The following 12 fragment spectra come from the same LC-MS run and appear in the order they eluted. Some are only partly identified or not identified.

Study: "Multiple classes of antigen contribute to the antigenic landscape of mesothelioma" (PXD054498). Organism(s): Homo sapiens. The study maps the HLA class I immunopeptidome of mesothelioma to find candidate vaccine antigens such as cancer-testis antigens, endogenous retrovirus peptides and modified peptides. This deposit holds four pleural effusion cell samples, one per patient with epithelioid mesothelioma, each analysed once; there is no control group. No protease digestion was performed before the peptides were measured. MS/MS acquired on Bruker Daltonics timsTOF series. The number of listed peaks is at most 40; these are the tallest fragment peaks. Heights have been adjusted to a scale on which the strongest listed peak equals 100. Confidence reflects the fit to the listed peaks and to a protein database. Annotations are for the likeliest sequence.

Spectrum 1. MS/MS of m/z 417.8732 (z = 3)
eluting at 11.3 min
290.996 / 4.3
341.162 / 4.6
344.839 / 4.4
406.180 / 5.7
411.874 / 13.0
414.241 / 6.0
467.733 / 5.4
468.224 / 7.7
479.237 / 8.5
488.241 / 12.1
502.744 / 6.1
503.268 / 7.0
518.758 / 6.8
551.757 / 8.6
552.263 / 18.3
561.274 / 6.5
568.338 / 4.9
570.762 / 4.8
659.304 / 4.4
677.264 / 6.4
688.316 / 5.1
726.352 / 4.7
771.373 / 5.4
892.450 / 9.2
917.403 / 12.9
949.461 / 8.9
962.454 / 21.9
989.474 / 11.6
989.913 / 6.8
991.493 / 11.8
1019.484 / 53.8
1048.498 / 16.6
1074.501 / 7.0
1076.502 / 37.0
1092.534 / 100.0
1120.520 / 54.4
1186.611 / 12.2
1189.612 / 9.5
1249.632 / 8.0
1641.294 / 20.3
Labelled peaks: y9 989.47, b8 962.45, b9 +G 1019.48, b10 +T 1120.52, y7-NH3 688.32, b10-H2O^2+ 551.76, b10-NH3^2+ 552.26, p-H2O^3+ 411.87
Best match: DFQRDGRSGTI (tentative)
Measured neutral mass: 1250.598 Da

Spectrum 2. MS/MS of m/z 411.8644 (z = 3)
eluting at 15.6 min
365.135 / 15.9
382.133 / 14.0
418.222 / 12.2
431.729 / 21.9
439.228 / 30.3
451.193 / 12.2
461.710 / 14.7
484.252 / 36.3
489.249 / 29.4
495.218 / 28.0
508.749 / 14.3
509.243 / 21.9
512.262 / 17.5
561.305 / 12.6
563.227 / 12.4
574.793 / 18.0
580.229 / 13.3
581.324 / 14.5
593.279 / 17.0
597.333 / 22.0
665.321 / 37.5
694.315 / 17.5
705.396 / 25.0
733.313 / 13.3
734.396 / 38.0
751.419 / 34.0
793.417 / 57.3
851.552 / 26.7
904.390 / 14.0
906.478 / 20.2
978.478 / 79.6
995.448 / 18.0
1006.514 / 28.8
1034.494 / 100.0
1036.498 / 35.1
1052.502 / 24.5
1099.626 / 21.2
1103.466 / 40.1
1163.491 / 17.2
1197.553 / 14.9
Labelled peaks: none made
Best match: no peptide assigned
Measured neutral mass: 1232.571 Da

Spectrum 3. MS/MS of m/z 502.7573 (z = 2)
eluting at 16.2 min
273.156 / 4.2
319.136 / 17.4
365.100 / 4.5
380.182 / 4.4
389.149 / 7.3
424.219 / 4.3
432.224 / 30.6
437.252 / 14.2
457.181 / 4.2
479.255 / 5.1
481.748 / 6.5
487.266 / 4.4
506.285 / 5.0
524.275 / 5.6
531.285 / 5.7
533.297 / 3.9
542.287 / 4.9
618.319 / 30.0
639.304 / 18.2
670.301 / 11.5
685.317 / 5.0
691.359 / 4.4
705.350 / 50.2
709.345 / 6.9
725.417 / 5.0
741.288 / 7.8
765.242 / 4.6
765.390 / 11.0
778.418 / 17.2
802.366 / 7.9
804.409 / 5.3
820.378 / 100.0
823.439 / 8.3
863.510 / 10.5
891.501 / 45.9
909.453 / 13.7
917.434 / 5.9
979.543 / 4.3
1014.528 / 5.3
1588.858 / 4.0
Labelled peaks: none made
Best match: none found
Measured neutral mass: 1003.500 Da
Several fragments fit a peptide of similar m/z: GEDSSVIHY, charge 2, m/z 503.72; its peaks: y2 319.14, y3 432.22, y4 531.29, y5 618.32, y6 705.35, y7 820.38

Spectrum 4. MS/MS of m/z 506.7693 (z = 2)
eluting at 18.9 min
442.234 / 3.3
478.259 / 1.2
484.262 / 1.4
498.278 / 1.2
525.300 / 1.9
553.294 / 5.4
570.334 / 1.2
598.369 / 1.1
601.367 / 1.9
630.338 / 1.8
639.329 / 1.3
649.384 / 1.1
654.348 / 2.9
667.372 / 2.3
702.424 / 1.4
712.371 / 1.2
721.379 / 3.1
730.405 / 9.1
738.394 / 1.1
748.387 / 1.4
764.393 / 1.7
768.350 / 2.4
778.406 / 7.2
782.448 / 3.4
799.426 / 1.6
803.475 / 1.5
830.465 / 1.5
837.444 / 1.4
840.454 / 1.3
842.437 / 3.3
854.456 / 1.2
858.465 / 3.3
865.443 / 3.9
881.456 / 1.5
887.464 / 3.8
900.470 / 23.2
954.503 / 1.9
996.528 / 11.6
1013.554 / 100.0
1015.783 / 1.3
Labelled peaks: none made
Best match: no peptide assigned
Measured neutral mass: 1011.524 Da

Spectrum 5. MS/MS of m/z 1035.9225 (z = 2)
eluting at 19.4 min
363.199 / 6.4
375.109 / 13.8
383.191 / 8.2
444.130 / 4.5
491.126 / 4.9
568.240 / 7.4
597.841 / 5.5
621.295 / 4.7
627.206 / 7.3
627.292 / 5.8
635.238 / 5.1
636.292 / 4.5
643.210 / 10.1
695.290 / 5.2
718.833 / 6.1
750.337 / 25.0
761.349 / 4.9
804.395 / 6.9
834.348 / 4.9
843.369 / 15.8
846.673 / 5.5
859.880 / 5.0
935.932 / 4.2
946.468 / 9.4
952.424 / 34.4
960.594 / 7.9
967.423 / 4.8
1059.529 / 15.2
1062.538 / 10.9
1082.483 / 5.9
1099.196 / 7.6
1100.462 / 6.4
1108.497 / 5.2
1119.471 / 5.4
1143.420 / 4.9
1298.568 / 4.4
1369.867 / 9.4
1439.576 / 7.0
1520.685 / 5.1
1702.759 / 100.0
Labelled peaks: none made
Best match: not identified
Measured neutral mass: 2069.830 Da

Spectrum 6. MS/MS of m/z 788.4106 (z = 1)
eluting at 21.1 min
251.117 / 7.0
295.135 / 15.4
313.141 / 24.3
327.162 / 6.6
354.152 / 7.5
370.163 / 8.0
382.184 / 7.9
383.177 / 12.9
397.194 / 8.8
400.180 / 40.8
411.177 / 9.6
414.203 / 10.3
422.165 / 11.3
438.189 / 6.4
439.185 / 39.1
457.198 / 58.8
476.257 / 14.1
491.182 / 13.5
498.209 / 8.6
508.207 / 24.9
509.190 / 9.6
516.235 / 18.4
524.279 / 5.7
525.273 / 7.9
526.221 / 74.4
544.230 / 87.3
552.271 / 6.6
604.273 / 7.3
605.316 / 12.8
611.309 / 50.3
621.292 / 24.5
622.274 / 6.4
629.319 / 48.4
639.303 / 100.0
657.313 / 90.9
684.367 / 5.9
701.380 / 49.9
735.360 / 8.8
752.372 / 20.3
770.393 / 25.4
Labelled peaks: y5 476.26, y7 +PQ 701.38, b3 +SPQ 313.14, b4 +S 400.18, b5 +G 457.20, b6 +S 544.23, b7 +I 657.31, y7-NH3 684.37, b5-H2O 439.19, b6-H2O 526.22, b7-H2O 639.30, a6 516.24, a7 629.32, p-H2O 770.39, int(PQSG) 370.16
Best match: SPQSGSIL (fairly confident)
Modifications: none
Mass error: -5.4 ppm
Intensity explained: 69%
Measured neutral mass: 787.403 Da

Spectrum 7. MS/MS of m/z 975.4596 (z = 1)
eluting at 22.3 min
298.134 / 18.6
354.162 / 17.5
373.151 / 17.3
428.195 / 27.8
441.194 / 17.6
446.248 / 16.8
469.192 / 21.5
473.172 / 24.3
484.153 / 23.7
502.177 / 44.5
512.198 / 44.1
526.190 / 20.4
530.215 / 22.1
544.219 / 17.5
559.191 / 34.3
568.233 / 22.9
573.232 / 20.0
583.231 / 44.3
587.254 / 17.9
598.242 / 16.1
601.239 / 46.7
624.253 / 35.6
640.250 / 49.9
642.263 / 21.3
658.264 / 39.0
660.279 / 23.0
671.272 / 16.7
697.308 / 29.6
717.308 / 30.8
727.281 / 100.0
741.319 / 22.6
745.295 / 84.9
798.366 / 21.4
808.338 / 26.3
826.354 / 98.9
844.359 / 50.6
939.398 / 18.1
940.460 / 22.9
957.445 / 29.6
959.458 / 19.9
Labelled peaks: y5 446.25, b4 473.17, b5 +G 530.22, b6 +A 601.24, b7 +G 658.26, b8 +S 745.30, b9 +V 844.36, b5-H2O 512.20, b6-H2O 583.23, b7-H2O 640.25, b8-H2O 727.28, b9-H2O 826.35, p-H2O 957.45
Best match: EEVDGAGSVI (fairly confident)
Modifications: none
Mass error: -3.4 ppm
Intensity explained: 51%
Measured neutral mass: 974.452 Da

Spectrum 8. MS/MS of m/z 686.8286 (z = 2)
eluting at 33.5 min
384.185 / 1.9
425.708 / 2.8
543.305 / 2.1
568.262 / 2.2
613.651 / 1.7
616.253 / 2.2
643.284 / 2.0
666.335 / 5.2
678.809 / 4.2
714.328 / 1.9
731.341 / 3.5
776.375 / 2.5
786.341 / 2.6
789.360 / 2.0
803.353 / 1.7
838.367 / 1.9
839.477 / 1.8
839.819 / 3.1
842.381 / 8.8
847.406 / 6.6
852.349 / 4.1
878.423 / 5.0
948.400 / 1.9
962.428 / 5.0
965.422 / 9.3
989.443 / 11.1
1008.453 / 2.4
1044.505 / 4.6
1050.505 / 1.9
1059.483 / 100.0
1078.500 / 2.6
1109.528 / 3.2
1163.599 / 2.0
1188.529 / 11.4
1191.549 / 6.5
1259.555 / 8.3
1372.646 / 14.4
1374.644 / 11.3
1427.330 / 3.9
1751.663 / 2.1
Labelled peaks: y6 776.38, y7 +A 847.41, y8 +D 962.43, y9 +P 1059.48, y10 +E 1188.53, y11 +A 1259.56, b10 1044.51, b11 +F 1191.55, p 1372.65
Best match: IAEPDARFSGFY (confident)
Modifications: none
Mass error: -2.4 ppm
Intensity explained: 59%
Measured neutral mass: 1371.643 Da

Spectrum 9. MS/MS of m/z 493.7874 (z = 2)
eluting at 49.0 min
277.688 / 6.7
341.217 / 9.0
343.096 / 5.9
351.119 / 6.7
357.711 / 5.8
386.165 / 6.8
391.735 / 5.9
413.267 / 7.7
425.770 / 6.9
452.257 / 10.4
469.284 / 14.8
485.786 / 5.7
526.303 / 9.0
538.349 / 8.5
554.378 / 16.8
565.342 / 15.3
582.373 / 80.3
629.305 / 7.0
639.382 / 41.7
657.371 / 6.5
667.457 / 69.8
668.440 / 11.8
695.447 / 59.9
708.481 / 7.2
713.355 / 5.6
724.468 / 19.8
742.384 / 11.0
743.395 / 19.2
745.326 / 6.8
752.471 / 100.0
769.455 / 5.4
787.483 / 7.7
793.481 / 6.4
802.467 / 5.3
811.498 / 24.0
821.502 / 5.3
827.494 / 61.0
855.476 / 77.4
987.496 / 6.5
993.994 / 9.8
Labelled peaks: none made
Best match: no peptide assigned
Measured neutral mass: 985.560 Da

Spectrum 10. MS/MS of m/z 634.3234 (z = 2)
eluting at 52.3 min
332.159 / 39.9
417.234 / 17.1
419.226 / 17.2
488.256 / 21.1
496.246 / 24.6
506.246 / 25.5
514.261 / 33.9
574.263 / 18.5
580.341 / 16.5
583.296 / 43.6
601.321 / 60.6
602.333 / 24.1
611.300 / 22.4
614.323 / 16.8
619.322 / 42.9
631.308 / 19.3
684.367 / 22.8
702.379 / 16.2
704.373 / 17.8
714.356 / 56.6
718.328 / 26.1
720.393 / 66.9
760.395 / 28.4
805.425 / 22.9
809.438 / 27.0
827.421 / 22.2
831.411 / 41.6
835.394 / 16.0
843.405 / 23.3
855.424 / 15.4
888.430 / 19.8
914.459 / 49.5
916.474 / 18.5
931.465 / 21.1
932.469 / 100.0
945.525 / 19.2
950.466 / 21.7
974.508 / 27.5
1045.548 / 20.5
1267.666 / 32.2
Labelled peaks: b4 419.23, b5 +S 506.25, b6 +L 619.32, b7 +T 720.39, b9 +ET 950.47, y6-H2O 631.31, b5-H2O 488.26, b6-H2O 601.32, b7-H2O 702.38, b8-H2O 831.41, b9-H2O 932.47, b10-H2O 1045.55, b6-H2O iso1 602.33
Best match: AFLSSLTETIEG (fairly confident)
Modifications: none
Mass error: -1.7 ppm
Intensity explained: 41%
Measured neutral mass: 1266.632 Da

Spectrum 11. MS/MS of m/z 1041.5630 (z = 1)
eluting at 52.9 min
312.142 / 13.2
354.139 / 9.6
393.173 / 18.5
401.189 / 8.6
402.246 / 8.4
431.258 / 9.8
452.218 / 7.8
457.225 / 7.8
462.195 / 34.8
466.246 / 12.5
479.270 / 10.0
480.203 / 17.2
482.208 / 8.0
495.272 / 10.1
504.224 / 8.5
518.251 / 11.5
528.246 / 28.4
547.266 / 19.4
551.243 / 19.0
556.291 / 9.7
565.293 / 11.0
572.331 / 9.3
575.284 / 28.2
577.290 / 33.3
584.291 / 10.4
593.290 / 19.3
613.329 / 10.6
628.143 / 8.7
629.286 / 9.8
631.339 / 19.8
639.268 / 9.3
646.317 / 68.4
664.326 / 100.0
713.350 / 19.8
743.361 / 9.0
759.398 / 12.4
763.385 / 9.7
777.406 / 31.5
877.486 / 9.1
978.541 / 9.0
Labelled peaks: b3 +TYQ 393.17, b4 +S 480.20, b5 +I 593.29, b6 +A 664.33, b7 +I 777.41, y4-H2O 431.26, b4-H2O 462.20, b5-H2O 575.28, b6-H2O 646.32, b7-H2O 759.40, a5 565.29
Best match: TYQSIAIVF (fairly confident)
Modifications: none
Mass error: +1.4 ppm
Intensity explained: 49%
Measured neutral mass: 1040.556 Da

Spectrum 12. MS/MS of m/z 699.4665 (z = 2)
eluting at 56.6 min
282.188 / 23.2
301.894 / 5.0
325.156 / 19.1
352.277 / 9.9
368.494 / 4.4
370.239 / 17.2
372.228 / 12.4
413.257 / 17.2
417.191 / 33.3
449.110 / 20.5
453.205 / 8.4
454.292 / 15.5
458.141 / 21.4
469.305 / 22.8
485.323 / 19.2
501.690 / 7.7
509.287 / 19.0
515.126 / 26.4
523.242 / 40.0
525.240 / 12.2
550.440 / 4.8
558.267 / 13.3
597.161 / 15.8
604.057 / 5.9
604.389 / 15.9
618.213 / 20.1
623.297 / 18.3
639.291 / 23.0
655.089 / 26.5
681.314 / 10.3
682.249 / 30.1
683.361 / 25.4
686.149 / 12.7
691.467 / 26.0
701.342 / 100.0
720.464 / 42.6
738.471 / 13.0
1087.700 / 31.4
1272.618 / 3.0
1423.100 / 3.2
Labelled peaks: none made
Best match: not identified
Measured neutral mass: 1396.918 Da